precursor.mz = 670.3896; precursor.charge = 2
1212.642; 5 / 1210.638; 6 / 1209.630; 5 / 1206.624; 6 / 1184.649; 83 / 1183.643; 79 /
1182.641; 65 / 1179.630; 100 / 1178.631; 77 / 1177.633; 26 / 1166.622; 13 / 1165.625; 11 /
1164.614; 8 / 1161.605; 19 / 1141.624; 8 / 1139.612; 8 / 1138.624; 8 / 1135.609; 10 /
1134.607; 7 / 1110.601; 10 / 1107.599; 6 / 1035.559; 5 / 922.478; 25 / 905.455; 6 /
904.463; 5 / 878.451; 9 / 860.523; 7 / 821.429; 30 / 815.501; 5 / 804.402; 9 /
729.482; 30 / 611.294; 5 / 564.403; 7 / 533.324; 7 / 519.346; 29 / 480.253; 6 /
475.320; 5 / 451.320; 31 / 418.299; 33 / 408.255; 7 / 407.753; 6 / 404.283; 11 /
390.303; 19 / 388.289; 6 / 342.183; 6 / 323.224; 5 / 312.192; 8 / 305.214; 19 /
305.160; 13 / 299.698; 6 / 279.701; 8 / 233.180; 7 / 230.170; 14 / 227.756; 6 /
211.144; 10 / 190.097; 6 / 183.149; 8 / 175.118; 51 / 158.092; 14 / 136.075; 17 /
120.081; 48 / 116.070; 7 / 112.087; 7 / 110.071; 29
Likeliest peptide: [TMTpro]-ITPLMSAFR - 98%
Modifications: a TMTpro tag on the N-terminus | Formula: C55[13C]7H103N13[15N]2O15S | Calculated mass: 1338.7654 Da | Precursor error: -0.6 ppm | Bond coverage: 5 of 8 | Measured neutral mass: 1338.765 Da
Identified fragments: {"y_1": 175.118, "y_4": 480.253, "y_5": 611.294, "y_7": 821.429, "y_8": 922.478, "b_1": 418.299, "b_2": 519.346, "b_4": 729.482, "b_5": 860.523, "y_1-NH3": 158.092, "y_2-NH3": 305.160, "y_7-NH3": 804.402, "y_8-H2O": 904.463, "y_8-NH3": 905.455, "a_1": 390.303, "TPL internal": 312.192, "PLM internal": 342.183, "immonium R-NH3": 112.087, "immonium F": 120.081, "intact tag": 305.214}

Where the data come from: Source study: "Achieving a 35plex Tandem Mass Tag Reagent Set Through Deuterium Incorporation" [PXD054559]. The sample under study is from Homo sapiens. Sample conditions: material: cells. Protease for the digest: trypsin. The fragments were produced by HCD.